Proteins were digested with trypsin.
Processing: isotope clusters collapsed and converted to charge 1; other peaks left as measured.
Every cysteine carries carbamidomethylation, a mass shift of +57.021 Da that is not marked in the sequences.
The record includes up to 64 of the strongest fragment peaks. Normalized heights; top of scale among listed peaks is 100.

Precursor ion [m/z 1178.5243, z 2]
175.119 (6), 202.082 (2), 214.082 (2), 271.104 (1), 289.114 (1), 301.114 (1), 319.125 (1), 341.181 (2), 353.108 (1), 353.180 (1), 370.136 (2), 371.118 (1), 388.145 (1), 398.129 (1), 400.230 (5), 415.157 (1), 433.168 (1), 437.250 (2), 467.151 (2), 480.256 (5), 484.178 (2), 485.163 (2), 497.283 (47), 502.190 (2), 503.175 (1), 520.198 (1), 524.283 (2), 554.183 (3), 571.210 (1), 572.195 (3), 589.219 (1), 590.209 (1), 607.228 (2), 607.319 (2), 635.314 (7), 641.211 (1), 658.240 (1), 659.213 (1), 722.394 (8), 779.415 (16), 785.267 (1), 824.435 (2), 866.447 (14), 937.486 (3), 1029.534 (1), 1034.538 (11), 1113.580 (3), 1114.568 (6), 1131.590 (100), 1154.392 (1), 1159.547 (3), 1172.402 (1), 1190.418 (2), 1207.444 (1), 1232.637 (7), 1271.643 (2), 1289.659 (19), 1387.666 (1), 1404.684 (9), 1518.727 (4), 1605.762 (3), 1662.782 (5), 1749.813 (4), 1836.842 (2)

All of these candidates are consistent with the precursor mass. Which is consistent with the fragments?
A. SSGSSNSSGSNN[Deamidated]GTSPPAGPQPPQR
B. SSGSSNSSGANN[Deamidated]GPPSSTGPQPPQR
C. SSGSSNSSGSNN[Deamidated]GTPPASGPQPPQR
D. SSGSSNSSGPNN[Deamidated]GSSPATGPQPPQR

Best fit: C
A count of matched b and y ions gives 17 for A, 12 for B, 20 for C and 12 for D.

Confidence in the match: very strong, 99%
Interpreted peaks: [(175.119, "y1+"), (400.230, "y3+"), (497.283, "y4+"), (722.394, "y6+"), (779.415, "y7+"), (866.447, "y8+"), (937.486, "y9+"), (1034.538, "y10+"), (1131.590, "y11+"), (1232.637, "y12+"), (1289.659, "y13+"), (1404.684, "y14+"), (1518.727, "y15+"), (1605.762, "y16+"), (1662.782, "y17+"), (1749.813, "y18+"), (1836.842, "y19+"), (319.125, "b4+"), (520.198, "b6+"), (607.228, "b7+"), (480.256, "y4-NH3+"), (1113.580, "y11-H2O+"), (1114.568, "y11-NH3+"), (1271.643, "y13-H2O+"), (1387.666, "y14-NH3+"), (214.082, "b3-H2O+"), (301.114, "b4-H2O+"), (388.145, "b5-H2O+"), (502.190, "b6-H2O+"), (503.175, "b6-NH3+"), (589.219, "b7-H2O+"), (590.209, "b7-NH3+"), (1207.444, "b14-H2O+"), (202.082, "int SN"), (271.104, "int SSN-H2O"), (289.114, "int SSN"), (353.180, "int GTPP")]